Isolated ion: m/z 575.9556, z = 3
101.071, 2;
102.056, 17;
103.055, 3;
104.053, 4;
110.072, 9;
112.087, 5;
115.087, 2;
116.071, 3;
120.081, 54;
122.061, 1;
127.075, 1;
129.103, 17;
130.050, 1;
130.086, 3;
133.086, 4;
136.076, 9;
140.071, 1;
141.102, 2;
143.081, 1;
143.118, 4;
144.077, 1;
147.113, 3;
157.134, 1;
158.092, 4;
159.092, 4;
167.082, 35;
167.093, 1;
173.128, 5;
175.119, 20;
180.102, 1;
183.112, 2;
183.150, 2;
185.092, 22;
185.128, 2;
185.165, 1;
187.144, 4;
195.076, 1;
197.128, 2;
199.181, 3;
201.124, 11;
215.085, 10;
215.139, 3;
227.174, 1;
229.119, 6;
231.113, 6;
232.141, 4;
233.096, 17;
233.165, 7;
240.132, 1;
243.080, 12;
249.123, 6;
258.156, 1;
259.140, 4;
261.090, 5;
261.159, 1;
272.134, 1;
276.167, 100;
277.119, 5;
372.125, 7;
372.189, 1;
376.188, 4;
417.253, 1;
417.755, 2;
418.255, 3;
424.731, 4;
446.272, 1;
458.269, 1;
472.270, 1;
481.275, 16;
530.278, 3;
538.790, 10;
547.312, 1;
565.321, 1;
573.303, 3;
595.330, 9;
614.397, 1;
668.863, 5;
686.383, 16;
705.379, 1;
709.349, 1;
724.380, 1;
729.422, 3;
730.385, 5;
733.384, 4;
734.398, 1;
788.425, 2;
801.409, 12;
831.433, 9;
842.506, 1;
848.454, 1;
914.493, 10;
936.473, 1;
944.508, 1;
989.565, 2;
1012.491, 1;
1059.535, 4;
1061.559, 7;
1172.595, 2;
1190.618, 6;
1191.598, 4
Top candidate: EMEFLDITSIRDTR
Reliability: 0.99
Modified residues: none; Molecular formula: C73H120N20O26S; Calculated monoisotopic mass: 1724.8403 Da; Precursor mass error: +2.7 ppm; Share of listed intensity explained: 60%; Cleavages seen: 8 of 13; Protein's organism: Homo sapiens; Measured neutral mass: 1724.845 Da; Residues whose order the peaks leave open: E1-M2, T8-D12
Fragment assignments: 175.119 [y_1 +R], 276.167 [y_2 +T], 848.454 [y_7], 424.731 [y_7++], 481.275 [y_8++ +I], 538.790 [y_9++ +D], 595.330 [y_10++ +L], 668.863 [y_11++ +F], 733.384 [y_12++ +E], 261.090 [b_2 +EM], 158.092 [y_1-NH3], 258.156 [y_2-H2O], 259.140 [y_2-NH3], 730.385 [y_6-NH3], 831.433 [y_7-NH3], 944.508 [y_8-NH3], 472.270 [y_8-H2O++], 1059.535 [y_9-NH3], 724.380 [y_12-H2O++], 243.080 [b_2-H2O], 372.125 [b_3-H2O], 102.056 [a_1], 233.096 [a_2], 173.128 [int(SI-CO)], 183.112 [int(SI-H2O)], 187.144 [int(IT-CO)], 197.128 [int(IT-H2O)], 201.124 [int(SI)], 215.139 [int(IT)], 229.119 [int(LD)], 233.165 [int(FL-CO)], 249.123 [int(EF-CO)], 261.159 [int(FL)], 272.134 [int(RD)], 277.119 [int(EF)], 376.188 [int(FLD)], 458.269 [int(TSIR)], 104.053 [immonium M], 112.087 [immonium R-NH3], 120.081 [immonium F]

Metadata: Sample source (organism): Homo sapiens. Conditions of this sample: material: peripheral blood mononuclear cells; treatment: untreated control; extract: cytoplasmic proteins; method: LC-MS/MS, Q Exactive. Digest: trypsin. Fragmented by HCD.